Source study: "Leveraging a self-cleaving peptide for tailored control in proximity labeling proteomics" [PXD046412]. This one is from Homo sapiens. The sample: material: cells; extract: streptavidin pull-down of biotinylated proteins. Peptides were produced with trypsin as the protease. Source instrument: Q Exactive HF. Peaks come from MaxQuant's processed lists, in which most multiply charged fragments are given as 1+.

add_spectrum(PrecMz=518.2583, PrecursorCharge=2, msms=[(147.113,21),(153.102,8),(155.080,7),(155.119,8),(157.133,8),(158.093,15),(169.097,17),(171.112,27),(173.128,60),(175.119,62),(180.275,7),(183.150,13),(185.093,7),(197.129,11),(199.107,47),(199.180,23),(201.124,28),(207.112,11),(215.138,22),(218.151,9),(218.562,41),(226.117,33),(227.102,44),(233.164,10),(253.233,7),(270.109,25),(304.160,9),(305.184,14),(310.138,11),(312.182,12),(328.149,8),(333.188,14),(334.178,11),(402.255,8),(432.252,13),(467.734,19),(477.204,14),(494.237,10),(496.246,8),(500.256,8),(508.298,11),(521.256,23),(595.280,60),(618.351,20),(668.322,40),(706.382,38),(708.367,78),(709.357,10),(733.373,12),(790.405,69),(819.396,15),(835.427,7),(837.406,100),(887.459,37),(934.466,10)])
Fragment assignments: 158.09 = y1-NH3, 171.11 = a2, 175.12 = y1, 199.11 = b2, 304.16 = y2, 310.14 = b3-H2O, 328.15 = b3, 467.73 = y7^2+, 477.20 = y3-NH3, 494.24 = y3, 595.28 = y4, 708.37 = y5, 819.40 = y6-H2O, 837.41 = y6, 934.47 = y7
Top candidate: TPELTW[+3.9949]ER, highly likely
Mods: oxidation to kynurenine on W6
Chemical formula: C45H70N12O16
Monoisotopic mass: 1034.5033 Da
Error: -1.2 ppm
Explained intensity: 38%
Cleavages seen: 7 of 7
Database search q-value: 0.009
Order taken from the database: none